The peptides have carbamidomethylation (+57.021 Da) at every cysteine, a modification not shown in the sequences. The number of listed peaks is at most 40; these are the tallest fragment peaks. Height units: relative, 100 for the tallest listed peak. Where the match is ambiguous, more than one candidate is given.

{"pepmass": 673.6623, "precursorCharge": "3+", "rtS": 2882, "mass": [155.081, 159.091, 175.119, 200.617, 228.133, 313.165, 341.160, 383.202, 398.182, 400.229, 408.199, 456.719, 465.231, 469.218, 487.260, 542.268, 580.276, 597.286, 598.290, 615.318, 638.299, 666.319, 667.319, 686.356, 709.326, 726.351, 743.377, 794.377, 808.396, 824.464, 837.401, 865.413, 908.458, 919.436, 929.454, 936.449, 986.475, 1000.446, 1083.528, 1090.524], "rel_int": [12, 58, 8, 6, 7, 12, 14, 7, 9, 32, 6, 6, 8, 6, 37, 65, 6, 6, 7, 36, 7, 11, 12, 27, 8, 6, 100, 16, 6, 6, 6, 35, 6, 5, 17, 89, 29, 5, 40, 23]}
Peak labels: 743.377 [y8] | 936.449 [b10] | 542.268 [y11++] | 159.091 [immonium W] | 1083.528 [y11] | 487.260 [y5] | 615.318 [y6] | 865.413 [b9] | 400.229 [y4] | 986.475 [y10] | 686.356 [y7] | 1090.524 [b12] | 929.454 [y9] | 794.377 [b8] | 341.160 [int(PGW)] | 155.081 [int(PG)] | 667.319 [b14++] | 666.319 [b7] | 398.182 [int(PGWG)] | 465.231 [y9++] | 175.119 [y1] | 598.290 [y6-NH3] | 228.133 [b3] | 383.202 [y4-NH3] | 456.719 [y9-NH3++] | 469.218 [int(PGWGA)] | 200.617 [y4++] | 726.351 [y8-NH3] | 408.199 [int(AHQA)] | 908.458 [a10]
Proposed peptides:
1) GAVETAHQAAPGWGAQSPGAR (confidence 99%)
PTMs: none | Elemental formula: C86H131N29O28 | Theoretical neutral mass: 2017.9718 Da | Precursor error: -3.3 ppm | Explained intensity: 91% | Species: Cricetulus griseus | Residues the ladder does not order: G1-V3, E4-H7, P18-A20

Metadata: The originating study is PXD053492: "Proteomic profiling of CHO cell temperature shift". Organism: Cricetulus griseus. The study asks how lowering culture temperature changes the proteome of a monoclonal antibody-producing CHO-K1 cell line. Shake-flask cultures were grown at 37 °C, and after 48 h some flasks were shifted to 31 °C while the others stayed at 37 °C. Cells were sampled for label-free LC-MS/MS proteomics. Experimental condition: strain: CHO-K1 (monoclonal antibody producing); material: cells; medium: SFM-II; treatment: temperature shift to 31 °C. Protein digestion was performed with trypsin. These are HCD spectra acquired on Orbitrap Eclipse.